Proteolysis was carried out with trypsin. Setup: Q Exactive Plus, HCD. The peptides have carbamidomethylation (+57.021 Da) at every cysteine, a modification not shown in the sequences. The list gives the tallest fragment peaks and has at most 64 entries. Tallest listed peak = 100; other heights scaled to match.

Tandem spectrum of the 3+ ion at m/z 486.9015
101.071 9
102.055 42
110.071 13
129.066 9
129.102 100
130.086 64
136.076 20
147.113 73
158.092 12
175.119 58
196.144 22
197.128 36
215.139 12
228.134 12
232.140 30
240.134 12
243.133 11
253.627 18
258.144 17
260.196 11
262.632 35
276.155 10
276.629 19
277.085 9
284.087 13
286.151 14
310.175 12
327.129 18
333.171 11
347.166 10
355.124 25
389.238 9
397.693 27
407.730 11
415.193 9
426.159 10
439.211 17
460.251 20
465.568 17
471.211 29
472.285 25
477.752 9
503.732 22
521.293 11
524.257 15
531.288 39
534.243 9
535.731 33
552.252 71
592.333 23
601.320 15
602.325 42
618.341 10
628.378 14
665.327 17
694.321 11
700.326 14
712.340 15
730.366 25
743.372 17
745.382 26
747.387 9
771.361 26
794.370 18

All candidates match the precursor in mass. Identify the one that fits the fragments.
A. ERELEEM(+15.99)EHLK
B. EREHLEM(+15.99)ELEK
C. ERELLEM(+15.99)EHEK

B, EREHLEM(+15.99)ELEK.

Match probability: 0.99
Fragment annotation: y1 +K = 147.113; y2 +E = 276.155; y3 +L = 389.238; b2 +ER = 286.151; b3 +E = 415.193; b4 +H = 552.252; b4^2 = 276.629; b5^2 +L = 333.171; b6^2 +E = 397.693; b7^2 +M(+15.99) = 471.211; b8^2 +E = 535.731; y1-H2O = 129.102; y1-NH3 = 130.086; y2-H2O = 258.144; y5-CH4SO = 601.320; b4-H2O = 534.243; a1 = 102.055; a4 = 524.257; precursor-CH4SO^3 = 465.568; H immonium = 110.071